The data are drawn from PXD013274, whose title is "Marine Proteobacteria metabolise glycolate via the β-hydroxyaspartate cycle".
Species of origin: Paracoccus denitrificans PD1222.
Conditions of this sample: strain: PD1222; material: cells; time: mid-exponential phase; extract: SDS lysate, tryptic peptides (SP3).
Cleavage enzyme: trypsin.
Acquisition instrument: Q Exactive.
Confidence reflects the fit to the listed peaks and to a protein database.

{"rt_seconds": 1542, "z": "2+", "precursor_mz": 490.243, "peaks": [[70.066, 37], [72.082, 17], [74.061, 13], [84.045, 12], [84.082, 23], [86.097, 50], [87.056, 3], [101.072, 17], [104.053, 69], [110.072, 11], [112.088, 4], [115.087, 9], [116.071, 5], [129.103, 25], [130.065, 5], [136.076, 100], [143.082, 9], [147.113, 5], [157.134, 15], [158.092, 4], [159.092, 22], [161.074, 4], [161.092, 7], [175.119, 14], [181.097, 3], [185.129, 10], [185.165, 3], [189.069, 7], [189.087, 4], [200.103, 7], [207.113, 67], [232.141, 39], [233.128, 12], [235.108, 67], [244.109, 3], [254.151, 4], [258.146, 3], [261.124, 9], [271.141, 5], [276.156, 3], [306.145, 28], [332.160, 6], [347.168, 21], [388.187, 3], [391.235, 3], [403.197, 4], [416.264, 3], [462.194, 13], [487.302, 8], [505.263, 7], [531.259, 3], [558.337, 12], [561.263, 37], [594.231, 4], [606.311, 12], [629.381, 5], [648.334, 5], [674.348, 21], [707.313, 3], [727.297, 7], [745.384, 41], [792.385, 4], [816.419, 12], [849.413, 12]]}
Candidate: YAAIVDDGR (0.90)
Modifications: none; Elemental formula: C42H66N12O15; Intensity explained: 58%; Protein match: Glutathione-dependent peroxiredoxin (Pden_1377, A1B1T4); Residues: 140-148; Protein's organism: Paracoccus denitrificans; Order not shown by the fragments: none
Peaks accounted for:
136.076,immonium Y
207.113,a2
235.108,b2
86.097,immonium L/I
745.384,y7
232.141,y2
561.263,y5
306.145,b3
347.168,y3
674.348,y6
72.082,immonium V
157.134,int AI-CO
175.119,y1
462.194,y4
816.419,y8
185.129,int AI
115.087,int AA-CO
143.082,int AA
112.088,immonium R-NH3
158.092,y1-NH3
Probable second peptide in the scan: MGWTTQEK, charge 2, m/z 490.73; its peaks: y1 147.113, b2 189.069, y2 276.156, y4 505.263, y5 606.311, y6 792.385, y7 849.413